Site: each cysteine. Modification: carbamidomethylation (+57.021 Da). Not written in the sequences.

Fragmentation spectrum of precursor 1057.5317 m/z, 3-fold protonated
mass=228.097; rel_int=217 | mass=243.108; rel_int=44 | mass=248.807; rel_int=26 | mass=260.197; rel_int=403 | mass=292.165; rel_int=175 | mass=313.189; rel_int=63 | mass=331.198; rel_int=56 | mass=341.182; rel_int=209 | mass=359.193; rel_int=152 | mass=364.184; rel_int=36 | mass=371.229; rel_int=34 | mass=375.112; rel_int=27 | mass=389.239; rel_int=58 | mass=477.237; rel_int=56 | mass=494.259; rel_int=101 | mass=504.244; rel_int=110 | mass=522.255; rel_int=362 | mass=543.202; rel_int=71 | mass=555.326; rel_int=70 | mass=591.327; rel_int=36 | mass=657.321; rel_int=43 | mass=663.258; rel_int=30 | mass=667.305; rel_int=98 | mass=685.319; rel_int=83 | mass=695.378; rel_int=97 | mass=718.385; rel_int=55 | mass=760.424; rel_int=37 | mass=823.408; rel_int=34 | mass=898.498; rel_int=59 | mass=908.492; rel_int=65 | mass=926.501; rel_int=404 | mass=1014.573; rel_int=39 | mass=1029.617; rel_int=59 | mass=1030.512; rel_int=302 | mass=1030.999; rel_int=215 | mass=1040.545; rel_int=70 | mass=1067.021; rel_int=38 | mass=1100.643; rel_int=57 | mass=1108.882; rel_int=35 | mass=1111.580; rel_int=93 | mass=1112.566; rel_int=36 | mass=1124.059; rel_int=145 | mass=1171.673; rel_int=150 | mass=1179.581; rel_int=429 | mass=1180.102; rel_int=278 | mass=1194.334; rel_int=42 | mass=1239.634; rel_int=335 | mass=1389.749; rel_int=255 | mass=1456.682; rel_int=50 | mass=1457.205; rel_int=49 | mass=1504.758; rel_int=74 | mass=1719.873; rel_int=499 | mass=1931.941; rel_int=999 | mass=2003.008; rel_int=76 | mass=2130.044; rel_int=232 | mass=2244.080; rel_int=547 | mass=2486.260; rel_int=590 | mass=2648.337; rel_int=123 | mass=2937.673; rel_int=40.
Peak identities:
b3-H2O: 228.097
int NAG: 243.108
y2: 260.197
int YK: 292.165
a4: 331.198
b4-H2O: 341.182
b4: 359.193
int SLY: 364.184
y3-H2O: 371.229
y3: 389.239
a5: 494.259
b5-H2O: 504.244
b5: 522.255
int PDGSAD: 543.202
a6: 657.321
b6-H2O: 667.305
b6: 685.319
y13²⁺: 695.378
y7: 760.424
y16-NH3²⁺: 823.408
y8-H2O: 898.498
b8-H2O: 908.492
b8: 926.501
y9: 1029.617
y21²⁺: 1030.512
b9: 1040.545
y10: 1100.643
b10: 1111.580
y11: 1171.673
y24²⁺: 1179.581
b12: 1239.634
y13: 1389.749
y14: 1504.758
y17: 1719.873
y19: 1931.941
y20: 2003.008
y25: 2486.260
Proposed sequence: ASSLYYKLNAGAPDGSADSMAALRSGLNELK
Confidence: 99%
Modifications: none
Chemical formula: C136H220N38O47S
Monoisotopic mass: 3169.5714 Da
Precursor mass error: +0.6 ppm
Observed mass: 3169.573 Da

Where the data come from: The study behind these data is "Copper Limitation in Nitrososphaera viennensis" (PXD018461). Taxonomy: Nitrososphaera viennensis EN76. Experimental condition: strain: EN76; material: cells; treatment: copper limitation (TETA chelator); time: 13 days; extract: TRIzol protein extract. Proteolytic enzyme: trypsin. Run on Q Exactive Plus. These are deconvoluted peaks, so an ion of higher charge, the precursor included, can appear at its 1+ m/z.